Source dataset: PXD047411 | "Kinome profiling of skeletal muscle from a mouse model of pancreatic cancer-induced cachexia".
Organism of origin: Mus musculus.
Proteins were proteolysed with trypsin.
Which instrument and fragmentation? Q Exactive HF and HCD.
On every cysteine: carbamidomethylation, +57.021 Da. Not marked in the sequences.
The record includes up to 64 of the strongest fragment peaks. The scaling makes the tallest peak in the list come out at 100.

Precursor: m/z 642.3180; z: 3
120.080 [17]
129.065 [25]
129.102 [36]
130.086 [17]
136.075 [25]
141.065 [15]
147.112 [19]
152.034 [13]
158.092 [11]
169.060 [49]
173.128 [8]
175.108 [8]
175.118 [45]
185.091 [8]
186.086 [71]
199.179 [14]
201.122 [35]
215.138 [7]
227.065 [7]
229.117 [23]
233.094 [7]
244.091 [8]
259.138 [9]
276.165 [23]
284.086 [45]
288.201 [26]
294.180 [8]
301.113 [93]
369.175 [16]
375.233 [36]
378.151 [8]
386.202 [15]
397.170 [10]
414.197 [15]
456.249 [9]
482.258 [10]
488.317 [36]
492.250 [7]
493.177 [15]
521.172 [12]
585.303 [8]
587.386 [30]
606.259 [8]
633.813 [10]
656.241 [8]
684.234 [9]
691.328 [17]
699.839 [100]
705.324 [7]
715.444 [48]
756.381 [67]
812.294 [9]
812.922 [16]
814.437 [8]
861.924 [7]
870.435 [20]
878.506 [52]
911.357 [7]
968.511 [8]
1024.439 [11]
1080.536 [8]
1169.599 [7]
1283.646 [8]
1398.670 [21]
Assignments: 699.839 -> y12^2+, 301.113 -> b3, 186.086 -> b2, 756.381 -> y13^2+, 878.506 -> y7, 169.060 -> b2-NH3, 715.444 -> y6, 284.086 -> b3-NH3, 175.118 -> y1, 375.233 -> y3, 488.317 -> y4, 201.122 -> int(VT), 587.386 -> y5, 136.075 -> Y immonium, 229.117 -> int(DL), 276.165 -> y2, 1398.670 -> y12, 870.435 -> y15^2+, 691.328 -> y12-NH3^2+, 812.922 -> y14^2+, 414.197 -> b4, 386.202 -> a4, 158.092 -> a2, 633.813 -> y11-NH3^2+, 397.170 -> b4-NH3, 259.138 -> y2-NH3, 1283.646 -> y11, 244.091 -> int(QD), 173.128 -> int(VT-CO), 585.303 -> y10^2+, 1169.599 -> y10, 861.924 -> y15-NH3^2+
Putative IDs:
1) GQDLIDNN[Ammonia-loss]GHYQVIVTR (prob. 65%)
2) something unlisted (prob. 35%)
Precursor neutral mass: 1923.932 Da